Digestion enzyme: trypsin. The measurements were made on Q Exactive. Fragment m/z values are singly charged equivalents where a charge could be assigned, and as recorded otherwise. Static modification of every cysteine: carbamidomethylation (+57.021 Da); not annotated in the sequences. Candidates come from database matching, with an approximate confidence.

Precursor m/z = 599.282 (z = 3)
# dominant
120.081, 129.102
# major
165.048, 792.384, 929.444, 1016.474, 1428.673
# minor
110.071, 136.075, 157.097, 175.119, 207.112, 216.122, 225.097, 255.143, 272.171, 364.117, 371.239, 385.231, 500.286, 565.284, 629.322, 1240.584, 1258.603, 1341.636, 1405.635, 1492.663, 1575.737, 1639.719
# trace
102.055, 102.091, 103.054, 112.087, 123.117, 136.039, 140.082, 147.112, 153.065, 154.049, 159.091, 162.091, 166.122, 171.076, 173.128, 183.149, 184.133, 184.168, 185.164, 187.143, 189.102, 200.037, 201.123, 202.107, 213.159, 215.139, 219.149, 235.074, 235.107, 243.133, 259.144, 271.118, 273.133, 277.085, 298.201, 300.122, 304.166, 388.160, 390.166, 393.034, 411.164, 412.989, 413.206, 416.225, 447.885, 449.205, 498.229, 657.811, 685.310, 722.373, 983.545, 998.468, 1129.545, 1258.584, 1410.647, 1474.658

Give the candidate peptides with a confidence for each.
GVFSM[Oxidation]ELSHYEEVPR [0.99]

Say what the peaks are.
175.119 → y1
272.171 → y2
371.239 → y3
500.286 → y4
629.322 → y5
792.384 → y6
929.444 → y7
1016.474 → y8
565.284 → y9^2
1258.603 → y10
1405.635 → y11
1492.663 → y12
498.229 → y12^3
1639.719 → y13
157.097 → b2
304.166 → b3
255.143 → y2-17
998.468 → y8-18
1240.584 → y10-18
1341.636 → y11-64
1428.673 → y12-64
1474.658 → y12-18
1575.737 → y13-64
129.102 → a2
173.128 → internal LS-28
201.123 → internal LS
207.112 → internal FS-28
215.139 → internal EL-28
225.097 → internal SH
235.074 → internal SM[Oxidation]
235.107 → internal FS
243.133 → internal EL
277.085 → internal M[Oxidation]E
364.117 → internal SM[Oxidation]E
388.160 → internal SHY
390.166 → internal M[Oxidation]EL
102.055 → immonium E
110.071 → immonium H
112.087 → immonium R-17
120.081 → immonium F
136.075 → immonium Y